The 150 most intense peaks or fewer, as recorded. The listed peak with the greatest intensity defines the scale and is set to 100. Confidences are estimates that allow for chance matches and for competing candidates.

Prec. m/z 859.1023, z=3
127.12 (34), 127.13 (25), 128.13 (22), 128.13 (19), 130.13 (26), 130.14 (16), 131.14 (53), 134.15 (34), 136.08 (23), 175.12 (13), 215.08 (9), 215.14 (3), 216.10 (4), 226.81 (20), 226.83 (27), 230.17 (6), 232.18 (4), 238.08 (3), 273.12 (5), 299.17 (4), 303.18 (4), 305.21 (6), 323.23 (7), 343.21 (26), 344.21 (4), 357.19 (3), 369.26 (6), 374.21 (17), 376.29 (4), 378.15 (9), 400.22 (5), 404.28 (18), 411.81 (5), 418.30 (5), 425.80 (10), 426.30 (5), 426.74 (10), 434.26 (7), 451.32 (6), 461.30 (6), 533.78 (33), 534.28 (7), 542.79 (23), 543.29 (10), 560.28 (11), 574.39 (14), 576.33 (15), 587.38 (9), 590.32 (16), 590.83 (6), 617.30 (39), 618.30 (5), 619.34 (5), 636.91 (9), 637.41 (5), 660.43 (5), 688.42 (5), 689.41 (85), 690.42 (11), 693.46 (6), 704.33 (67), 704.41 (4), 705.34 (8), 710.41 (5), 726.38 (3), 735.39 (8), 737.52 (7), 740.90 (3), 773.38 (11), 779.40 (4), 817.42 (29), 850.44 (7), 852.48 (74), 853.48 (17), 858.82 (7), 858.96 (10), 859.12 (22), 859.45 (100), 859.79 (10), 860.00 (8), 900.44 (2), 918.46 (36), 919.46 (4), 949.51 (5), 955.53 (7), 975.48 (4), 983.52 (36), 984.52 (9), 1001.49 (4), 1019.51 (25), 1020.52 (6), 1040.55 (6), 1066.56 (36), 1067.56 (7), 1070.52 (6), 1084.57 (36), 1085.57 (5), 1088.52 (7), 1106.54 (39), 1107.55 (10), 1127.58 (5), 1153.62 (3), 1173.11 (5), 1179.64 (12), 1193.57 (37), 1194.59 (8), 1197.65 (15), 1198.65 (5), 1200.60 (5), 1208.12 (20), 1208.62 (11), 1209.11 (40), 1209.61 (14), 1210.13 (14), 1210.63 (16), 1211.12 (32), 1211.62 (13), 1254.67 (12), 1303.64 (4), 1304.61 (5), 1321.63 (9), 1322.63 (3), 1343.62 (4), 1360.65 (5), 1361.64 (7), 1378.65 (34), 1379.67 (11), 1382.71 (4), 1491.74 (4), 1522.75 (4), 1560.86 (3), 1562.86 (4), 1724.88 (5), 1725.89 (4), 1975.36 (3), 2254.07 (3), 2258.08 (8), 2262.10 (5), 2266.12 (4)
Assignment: [TMTpro]-VGLDYMTLGQSSTTLSGGEAQR
Probability: 99%
Formula: C102[13C]7H180N28[15N]2O39S | Precursor mass error: -2.7 ppm | Explained intensity: 59% | Cleavages seen: 20 of 21 | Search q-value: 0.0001 | Measured neutral mass: 2574.285 Da
Peak annotations: 175.12 = y(1) | 303.18 = y(2) | 374.21 = y(3) | 560.28 = y(5) | 617.30 = y(6) | 704.33 = y(7) | 817.42 = y(8) | 918.46 = y(9) | 1019.51 = y(10) | 1106.54 = y(11) | 1193.57 = y(12) | 1321.63 = y(13) | 1378.65 = y(14) | 1491.74 = y(15) | 404.28 = b(1) | 461.30 = b(2) | 574.39 = b(3) | 689.41 = b(4) | 852.48 = b(5) | 983.52 = b(6) | 1084.57 = b(7) | 1197.65 = b(8) | 1254.67 = b(9) | 357.19 = y(3)-NH3 | 900.44 = y(9)-H2O | 1001.49 = y(10)-H2O | 1088.52 = y(11)-H2O | 1304.61 = y(13)-NH3 | 1360.65 = y(14)-H2O | 1361.64 = y(14)-NH3 | 1066.56 = b(7)-H2O | 1179.64 = b(8)-H2O | 376.29 = a(1) | 955.53 = a(6) | 215.14 = int. TL | 216.10 = int. QS | 273.12 = int. GQS | 299.17 = int. LGQ | 400.22 = int. TLGQ | 136.08 = imm. Y | 305.21 = intact tag | 127.12 = reporter | 127.13 = reporter | 128.13 = reporter | 128.13 = reporter | 130.13 = reporter | 130.14 = reporter | 131.14 = reporter | 134.15 = reporter | 618.30 = y(6) iso1 | 690.42 = b(4) iso1 | 705.34 = y(7) iso1 | 853.48 = b(5) iso1 | 919.46 = y(9) iso1 | 984.52 = b(6) iso1 | 1020.52 = y(10) iso1 | 1067.56 = b(7)-H2O iso1 | 1085.57 = b(7) iso1 | 1107.55 = y(11) iso1 | 1198.65 = b(8) iso1 | 1322.63 = y(13) iso1 | 1379.67 = y(14) iso1

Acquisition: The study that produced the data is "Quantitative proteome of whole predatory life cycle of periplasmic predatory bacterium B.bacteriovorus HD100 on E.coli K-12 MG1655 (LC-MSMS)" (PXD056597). The biological source of the sample is Bdellovibrio bacteriovorus HD100. Sample details: strain: HD100 and K-12 MG1655; material: cell pellet; genotype: wild type; medium: Ca/HEPES buffer. Protein digestion was performed with trypsin. The instrument used was Orbitrap Fusion Lumos.